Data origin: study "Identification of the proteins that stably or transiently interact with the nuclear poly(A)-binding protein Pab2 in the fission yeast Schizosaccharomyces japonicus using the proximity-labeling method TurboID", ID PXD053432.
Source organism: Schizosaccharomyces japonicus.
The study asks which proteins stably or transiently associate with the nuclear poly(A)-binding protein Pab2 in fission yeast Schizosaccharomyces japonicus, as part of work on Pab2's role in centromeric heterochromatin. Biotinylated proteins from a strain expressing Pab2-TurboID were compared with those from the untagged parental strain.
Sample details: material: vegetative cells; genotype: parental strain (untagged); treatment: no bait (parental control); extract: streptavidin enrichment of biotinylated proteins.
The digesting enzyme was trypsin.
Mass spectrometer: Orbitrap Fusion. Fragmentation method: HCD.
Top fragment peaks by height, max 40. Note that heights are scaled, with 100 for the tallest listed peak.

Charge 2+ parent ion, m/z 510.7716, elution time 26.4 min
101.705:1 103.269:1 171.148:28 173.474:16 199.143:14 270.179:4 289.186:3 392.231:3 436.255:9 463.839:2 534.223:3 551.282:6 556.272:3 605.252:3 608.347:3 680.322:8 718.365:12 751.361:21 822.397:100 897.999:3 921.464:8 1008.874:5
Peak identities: 289.186: y(3); 436.255: y(4); 551.282: y(5); 680.322: y(6); 751.361: y(7); 822.397: y(8); 921.464: y(9); 199.143: b(2); 270.179: b(3); 171.148: a(2)
ID: VVAAEDFAAK
Assignment confidence: 99%
Could also be: none found
PTMs: none | Elemental formula: C46H73N11O15 | Protein match: Thioredoxin peroxidase (pmp20, B6K3I1) | Species: Schizosaccharomyces japonicus | Stretches of unproven order: A8-K10